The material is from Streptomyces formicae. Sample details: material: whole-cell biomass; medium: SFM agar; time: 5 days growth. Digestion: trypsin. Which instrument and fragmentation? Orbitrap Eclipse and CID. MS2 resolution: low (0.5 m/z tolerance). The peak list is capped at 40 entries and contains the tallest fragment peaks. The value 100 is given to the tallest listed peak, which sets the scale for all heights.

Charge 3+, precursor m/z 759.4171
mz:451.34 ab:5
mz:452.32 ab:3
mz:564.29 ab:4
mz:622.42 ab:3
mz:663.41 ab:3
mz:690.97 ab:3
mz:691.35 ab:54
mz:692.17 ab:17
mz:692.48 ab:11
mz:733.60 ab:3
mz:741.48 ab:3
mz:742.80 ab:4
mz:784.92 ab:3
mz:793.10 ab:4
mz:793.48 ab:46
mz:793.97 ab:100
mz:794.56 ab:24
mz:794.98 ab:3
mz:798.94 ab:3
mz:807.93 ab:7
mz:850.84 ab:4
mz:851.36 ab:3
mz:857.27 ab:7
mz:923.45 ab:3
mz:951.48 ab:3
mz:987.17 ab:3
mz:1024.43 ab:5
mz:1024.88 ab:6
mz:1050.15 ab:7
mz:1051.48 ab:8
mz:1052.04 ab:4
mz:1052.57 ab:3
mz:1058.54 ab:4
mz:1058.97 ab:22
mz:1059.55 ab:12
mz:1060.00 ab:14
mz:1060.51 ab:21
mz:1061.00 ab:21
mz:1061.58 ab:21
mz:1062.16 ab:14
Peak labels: y_1 = 451.34, y_2 = 564.29, y_10^2 = 793.48, b_4 = 691.35, b_4 iso1 = 692.17
Peptide call: (+304.21)-AAEDHREEIEEVLK(+304.21)
Certainty: 99%
Monoisotopic mass: 2275.2305 Da
Error: -0.5 ppm
Intensity explained: 26%
Backbone bonds with an ion: 3 of 13
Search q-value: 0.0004
Protein match: Cell division protein FtsZ (ftsZ, A0A291Q5K3)
Organism: Streptomyces formicae